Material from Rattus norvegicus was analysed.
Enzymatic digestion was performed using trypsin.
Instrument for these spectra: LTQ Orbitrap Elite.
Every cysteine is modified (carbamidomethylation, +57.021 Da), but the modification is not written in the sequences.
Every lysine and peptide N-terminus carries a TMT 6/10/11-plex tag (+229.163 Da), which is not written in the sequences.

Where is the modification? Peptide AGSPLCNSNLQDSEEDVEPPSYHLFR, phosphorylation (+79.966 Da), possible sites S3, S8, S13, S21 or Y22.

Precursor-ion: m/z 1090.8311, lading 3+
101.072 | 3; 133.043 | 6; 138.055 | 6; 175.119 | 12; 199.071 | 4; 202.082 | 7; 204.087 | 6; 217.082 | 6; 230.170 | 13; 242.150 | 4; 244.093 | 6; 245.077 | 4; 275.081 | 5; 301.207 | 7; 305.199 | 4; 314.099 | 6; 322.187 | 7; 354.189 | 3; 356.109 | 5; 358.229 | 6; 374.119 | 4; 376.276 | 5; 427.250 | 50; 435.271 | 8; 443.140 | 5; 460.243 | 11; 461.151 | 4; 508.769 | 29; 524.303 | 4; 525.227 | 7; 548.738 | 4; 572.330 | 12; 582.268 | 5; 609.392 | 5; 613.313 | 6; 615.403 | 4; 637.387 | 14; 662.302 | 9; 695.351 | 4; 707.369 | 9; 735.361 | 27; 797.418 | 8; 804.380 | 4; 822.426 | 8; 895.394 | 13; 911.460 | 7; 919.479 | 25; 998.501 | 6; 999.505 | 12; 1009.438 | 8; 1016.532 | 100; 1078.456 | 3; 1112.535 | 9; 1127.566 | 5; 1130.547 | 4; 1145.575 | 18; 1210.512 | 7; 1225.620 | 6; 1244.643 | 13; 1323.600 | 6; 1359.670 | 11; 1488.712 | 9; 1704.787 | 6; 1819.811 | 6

A modification at S3 accounts for b5 at 735.361, b6 at 895.394 and b7 at 1009.438, whereas one at S8 does not. A modification at S3 accounts for b5 at 735.361, b6 at 895.394 and b7 at 1009.438, whereas one at S13 does not. Checked against y8++ at 508.769, b5 at 735.361 and y8 at 1016.532: S3 fits, no fit for S21. AGS[+79.9663]PLCNSNLQDSEEDVEPPSYHLFR, modified at S3.

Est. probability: 99%
Ion assignments:
y8	1016.532
b3-H3PO4	427.250
y8++	508.769
b5	735.361
y7	919.479
y9	1145.575
b5-H3PO4	637.387
b6	895.394
cleaved tag	230.170
y10	1244.643
y8-NH3	999.505
y1	175.119
y4	572.330
y11	1359.670
y7++	460.243
a5	707.369
y12	1488.712
b9-H3PO4	1112.535
y6	822.426
b7	1009.438
b6-H3PO4	797.418
y3	435.271
b9	1210.512
b3	525.227
y2	322.187
b7-H3PO4	911.460
b1	301.207
internal NS	202.082
y15	1819.811
Imm-C(cam)	133.043
b2	358.229
b8-H3PO4	998.501
internal QD	244.093
y14	1704.787
internal SE	217.082
b10	1323.600
b10-H3PO4	1225.620
internal CN	275.081
internal EED-H2O	356.109
y9-H2O	1127.566
internal PPSYH	582.268
internal ED	245.077
internal DSEE	461.151
internal PPSYHL	695.351
b4-H3PO4	524.303
internal LQ	242.150
internal SE-H2O	199.071
internal EED	374.119
Imm-Q	101.072
b8-H2O	1078.456